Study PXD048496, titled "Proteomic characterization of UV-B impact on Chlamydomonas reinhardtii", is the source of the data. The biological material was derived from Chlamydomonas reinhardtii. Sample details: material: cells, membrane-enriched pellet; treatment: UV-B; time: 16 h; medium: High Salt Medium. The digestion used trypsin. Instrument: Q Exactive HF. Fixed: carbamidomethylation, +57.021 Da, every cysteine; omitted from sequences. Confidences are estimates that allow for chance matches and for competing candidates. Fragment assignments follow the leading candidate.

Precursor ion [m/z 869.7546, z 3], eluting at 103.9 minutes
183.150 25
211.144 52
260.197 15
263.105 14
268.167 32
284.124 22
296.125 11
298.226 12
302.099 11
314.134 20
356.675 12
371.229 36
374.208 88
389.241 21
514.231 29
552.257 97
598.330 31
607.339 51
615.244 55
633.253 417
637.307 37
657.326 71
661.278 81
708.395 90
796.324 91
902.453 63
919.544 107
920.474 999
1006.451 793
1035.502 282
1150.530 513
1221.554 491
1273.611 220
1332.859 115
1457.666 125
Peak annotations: 260.20 y(2) +LK | 389.24 y(3) +E | 607.34 y(5) +FA | 708.40 y(6) +T | 920.47 y(8) +PD | 1035.50 y(9) +D | 1150.53 y(10) +D | 1221.55 y(11) +A | 211.14 b(2) +PL | 374.21 b(3) +Y | 657.33 b(6) +PGE | 1006.45 b(9) +SFD | 1273.61 b(12) +PLG | 371.23 y(3)-H2O | 183.15 a(2) | 263.11 int. FD | 268.17 int. PLG | 284.12 int. PGE | 296.13 int. PDT-H2O | 302.10 int. ADD | 314.13 int. PDT | 633.25 int. PGESFD
Candidate peptides:
1. PLYPGESFDPLGLADDPDTFAELK (0.99)
PTMs: none | Elemental formula: C120H175N25O40 | Calculated mass: 2606.2428 Da | Precursor mass error: -0.3 ppm | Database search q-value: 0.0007 | Specificity: one end was not made by the enzyme | Order not shown by the fragments: P1-L2, P4-E6, S7-D9, P10-G12, P17-D18, F20-A21, L23-K24